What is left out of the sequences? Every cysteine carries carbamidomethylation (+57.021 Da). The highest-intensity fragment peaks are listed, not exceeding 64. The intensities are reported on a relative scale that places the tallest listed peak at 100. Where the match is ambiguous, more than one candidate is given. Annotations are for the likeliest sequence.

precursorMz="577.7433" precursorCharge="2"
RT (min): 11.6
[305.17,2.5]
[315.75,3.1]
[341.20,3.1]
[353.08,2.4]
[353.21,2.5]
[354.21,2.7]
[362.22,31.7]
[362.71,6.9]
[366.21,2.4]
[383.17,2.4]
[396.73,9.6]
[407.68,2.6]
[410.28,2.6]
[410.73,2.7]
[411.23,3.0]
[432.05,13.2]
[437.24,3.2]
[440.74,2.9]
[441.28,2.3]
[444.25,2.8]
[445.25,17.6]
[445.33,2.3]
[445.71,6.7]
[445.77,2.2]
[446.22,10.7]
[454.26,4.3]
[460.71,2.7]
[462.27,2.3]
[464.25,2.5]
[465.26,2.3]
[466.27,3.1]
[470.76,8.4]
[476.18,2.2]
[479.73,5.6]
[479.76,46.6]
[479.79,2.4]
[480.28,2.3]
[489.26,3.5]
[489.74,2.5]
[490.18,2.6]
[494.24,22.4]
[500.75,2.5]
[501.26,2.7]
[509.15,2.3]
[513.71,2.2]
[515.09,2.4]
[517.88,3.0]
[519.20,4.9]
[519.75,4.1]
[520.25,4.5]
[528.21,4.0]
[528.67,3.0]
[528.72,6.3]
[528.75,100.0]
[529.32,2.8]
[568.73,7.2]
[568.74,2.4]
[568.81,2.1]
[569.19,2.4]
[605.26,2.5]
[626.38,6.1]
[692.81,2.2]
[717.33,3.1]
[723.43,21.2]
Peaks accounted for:
- y4, 529.32
- y5, 626.38
- y6, 723.43
- y6 2+, 362.22
- y7 2+, 445.71
- y8 2+, 494.24
- b3, 432.05
- y5-NH3 2+, 305.17
- y6-H2O 2+, 353.21
- y7-H3PO4 2+, 396.73
- y8-H3PO4 2+, 445.25
- prec-H3PO4 2+, 528.75
- prec-H2O 2+, 568.73
Shortlist:
* S[Phospho]PS[Phospho]PPPTRR (confidence 0.99)
Elemental formula: C42H73N15O19P2; Theoretical neutral mass: 1153.4682 Da; Bond coverage: 5 of 8; Measured neutral mass: 1153.472 Da

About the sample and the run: Sample origin: Homo sapiens. Experimental condition: strain: HEK293T; material: cell lysate; extract: TiO2 phosphopeptide enrichment. Proteolysis: trypsin.